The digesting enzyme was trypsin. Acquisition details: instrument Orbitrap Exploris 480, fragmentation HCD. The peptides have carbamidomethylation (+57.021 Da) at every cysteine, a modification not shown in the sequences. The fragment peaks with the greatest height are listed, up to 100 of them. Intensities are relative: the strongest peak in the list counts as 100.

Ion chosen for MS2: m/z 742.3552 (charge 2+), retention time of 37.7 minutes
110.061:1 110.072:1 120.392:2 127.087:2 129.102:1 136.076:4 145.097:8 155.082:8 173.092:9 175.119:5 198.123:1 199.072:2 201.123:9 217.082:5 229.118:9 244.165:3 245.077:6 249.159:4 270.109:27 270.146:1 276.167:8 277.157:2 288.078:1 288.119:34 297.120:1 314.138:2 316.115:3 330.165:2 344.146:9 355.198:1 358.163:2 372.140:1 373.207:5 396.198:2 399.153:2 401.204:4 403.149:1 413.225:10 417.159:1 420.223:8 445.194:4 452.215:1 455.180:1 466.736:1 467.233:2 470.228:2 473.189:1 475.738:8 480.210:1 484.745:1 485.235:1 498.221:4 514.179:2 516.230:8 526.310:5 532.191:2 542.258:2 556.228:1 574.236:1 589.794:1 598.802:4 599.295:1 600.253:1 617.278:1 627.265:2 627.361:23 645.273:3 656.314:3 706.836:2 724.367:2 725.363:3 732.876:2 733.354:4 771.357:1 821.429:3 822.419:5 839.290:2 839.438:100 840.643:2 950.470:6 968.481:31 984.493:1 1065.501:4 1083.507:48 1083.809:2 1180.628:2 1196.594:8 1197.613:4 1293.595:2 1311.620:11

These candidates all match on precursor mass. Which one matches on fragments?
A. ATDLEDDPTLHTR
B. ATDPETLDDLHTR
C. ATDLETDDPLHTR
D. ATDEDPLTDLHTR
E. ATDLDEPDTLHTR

E - ATDLDEPDTLHTR.

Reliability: 99%
Explained peaks:
imm(H): 110.072
a2: 145.097
b2-H2O: 155.082
b2: 173.092
y1: 175.119
int TD-H2O: 199.072
int DL-CO: 201.123
int TD: 217.082
int DL: 229.118
int DE: 245.077
b3-H2O: 270.109
y2: 276.167
b3: 288.119
int PDT: 314.138
int TDL: 330.165
int DLD: 344.146
int LDE: 358.163
a4: 373.207
y3-NH3: 396.198
b4: 401.204
y3: 413.225
y7++: 420.223
int TDLD: 445.194
int DLDE: 473.189
y8-H2O++: 475.738
y8++: 484.745
b5-H2O: 498.221
b5: 516.230
y4: 526.310
y9++: 542.258
y10-H2O++: 589.794
y10++: 598.802
a6: 617.278
b6-H2O: 627.265
y5: 627.361
b6: 645.273
y11++: 656.314
y12++: 706.836
y6-NH3: 725.363
parent-H2O++: 733.354
y7-H2O: 821.429
y7-NH3: 822.419
y7: 839.438
y8-H2O: 950.470
y8: 968.481
y9-H2O: 1065.501
y9: 1083.507
y10: 1196.594
y11: 1311.620